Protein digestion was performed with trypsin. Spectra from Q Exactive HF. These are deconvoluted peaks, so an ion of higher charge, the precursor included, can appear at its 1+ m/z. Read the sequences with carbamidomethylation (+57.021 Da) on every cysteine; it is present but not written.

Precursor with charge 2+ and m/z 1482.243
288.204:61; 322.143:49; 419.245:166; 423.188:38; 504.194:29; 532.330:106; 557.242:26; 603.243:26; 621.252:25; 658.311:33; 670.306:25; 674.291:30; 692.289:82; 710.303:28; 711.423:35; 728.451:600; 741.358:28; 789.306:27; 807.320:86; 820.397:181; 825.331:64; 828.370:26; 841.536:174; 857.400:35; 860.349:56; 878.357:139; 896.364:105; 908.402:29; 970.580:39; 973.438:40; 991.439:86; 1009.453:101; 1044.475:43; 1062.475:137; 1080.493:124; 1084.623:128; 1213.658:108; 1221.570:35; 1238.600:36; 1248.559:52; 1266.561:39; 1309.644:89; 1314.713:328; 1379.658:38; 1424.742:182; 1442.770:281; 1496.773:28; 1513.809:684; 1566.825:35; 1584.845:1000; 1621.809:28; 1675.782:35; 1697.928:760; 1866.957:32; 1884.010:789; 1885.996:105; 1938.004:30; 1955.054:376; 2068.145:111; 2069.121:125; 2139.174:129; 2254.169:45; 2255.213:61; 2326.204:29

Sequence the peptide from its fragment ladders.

The neutral mass of the precursor (m/z 1482.243, 2+) is 2962.471 Da.

The y series is read from the C-terminus and starts from water plus a proton (19.018):
y2 288.204: +269.186 = a gap that could be L/I + R
y3 419.245: +131.041 = M
y4 532.330: +113.085 = L/I
y6 728.451: +196.121 = a gap that could be P + V
y7 841.536: +113.085 = L/I
y8 970.580: +129.044 = E
y9 1084.623: +114.043 = N
y10 1213.658: +129.035 = E
y11 1314.713: +101.055 = T
y12 1442.770: +128.057 = Q
y13 1513.809: +71.039 = A
y14 1584.845: +71.036 = A
y15 1697.928: +113.083 = L/I
y16 1884.010: +186.082 = W
y17 1955.054: +71.044 = A
y18 2068.145: +113.091 = L/I
y19 2139.174: +71.029 = A
Taking the last y ion from MH+ leaves 824.30 = a gap of unknown composition

b-ion ladder, read starting at the N-terminus, from a single proton (1.007):
b? 322.143: +321.136 = a gap of unknown composition
b? 423.188: +101.045 = T
b? 710.303: +287.115 = a gap that could be T + W
b? 825.331: +115.028 = D
b? 896.364: +71.033 = A
b? 1009.453: +113.089 = L/I
b? 1080.493: +71.040 = A
b? 1266.561: +186.068 = W
b? 1379.658: +113.097 = L/I

That gives (321.136 Da)T(287.115 Da)DALAWLAAQTENEL(196.121 Da)LM(269.186 Da); these steps do not settle the rest. Any L could be I.

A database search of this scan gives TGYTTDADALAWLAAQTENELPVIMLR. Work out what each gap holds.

321.136 = TGY (calculated 321.132)
287.115 = TDA (calculated 287.112)
196.121 = PV (calculated 196.121)
269.186 = LR (calculated 269.185)
Whole peptide: calculated 2962.475 Da, measured 2962.471.

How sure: 99%
Fragment ions:
288.20 y2
419.25 y3
532.33 y4
728.45 y6
841.54 y7
970.58 y8
1084.62 y9
1213.66 y10
1314.71 y11
1442.77 y12
1513.81 y13
1584.85 y14
1697.93 y15
1884.01 y16
1955.05 y17
2068.15 y18
2139.17 y19
322.14 b3
423.19 b4
710.30 b7
825.33 b8
896.36 b9
1009.45 b10
1080.49 b11
1266.56 b12
1379.66 b13
711.42 y6-17
1496.77 y13-17
1566.83 y14-18
1938.00 y17-17
621.25 b6-18
692.29 b7-18
807.32 b8-18
878.36 b9-18
991.44 b10-18
1062.48 b11-18
1248.56 b12-18